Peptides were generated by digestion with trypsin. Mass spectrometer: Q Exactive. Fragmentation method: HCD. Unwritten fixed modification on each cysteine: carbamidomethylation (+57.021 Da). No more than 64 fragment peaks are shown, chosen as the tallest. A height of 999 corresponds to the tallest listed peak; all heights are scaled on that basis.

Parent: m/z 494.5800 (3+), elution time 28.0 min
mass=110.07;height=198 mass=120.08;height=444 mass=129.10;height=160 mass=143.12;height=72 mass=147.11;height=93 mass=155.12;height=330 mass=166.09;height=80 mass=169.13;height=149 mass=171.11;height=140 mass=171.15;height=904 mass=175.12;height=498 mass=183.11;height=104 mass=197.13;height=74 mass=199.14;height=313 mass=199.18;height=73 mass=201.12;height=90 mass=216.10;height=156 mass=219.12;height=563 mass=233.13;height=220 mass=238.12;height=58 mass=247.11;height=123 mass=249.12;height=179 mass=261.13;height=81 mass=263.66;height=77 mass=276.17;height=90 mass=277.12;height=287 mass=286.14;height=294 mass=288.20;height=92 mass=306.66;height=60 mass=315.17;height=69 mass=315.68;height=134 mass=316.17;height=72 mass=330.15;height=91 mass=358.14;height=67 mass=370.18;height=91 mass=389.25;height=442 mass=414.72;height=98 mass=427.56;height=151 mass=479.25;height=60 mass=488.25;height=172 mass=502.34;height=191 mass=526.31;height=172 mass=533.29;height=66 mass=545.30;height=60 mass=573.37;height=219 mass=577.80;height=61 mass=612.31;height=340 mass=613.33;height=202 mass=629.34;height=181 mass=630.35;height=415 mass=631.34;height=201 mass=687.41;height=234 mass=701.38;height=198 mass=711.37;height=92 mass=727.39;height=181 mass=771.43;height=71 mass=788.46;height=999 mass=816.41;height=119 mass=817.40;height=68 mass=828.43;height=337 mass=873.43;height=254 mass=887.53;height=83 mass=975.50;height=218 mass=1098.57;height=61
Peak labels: {"y1 +R": 175.12, "y2 +I": 288.20, "y3 +T": 389.25, "y4 +H": 526.31, "y4 2+": 263.66, "y6 +NS": 727.39, "y7 +T": 828.43, "y7 2+": 414.72, "y8 +F": 975.50, "y8 2+": 488.25, "b2 +M[Oxidation]V": 247.11, "y8-H2O 2+": 479.25, "b2-CH4SO": 183.11, "b3-CH4SO": 330.15, "a2": 219.12, "imm(H)": 110.07, "imm(F)": 120.08}
Best candidate: M[Oxidation]VM[Oxidation]LFTNSHTIR
How sure: almost certain
Other possibilities: none
PTMs: oxidation on M1 and oxidation on M3 | Precursor mass error: +1.0 ppm | Explained intensity: 31% | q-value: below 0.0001 | Observed mass: 1480.718 Da | Stretches of unproven order: M1-V2, M3-L4, N7-S8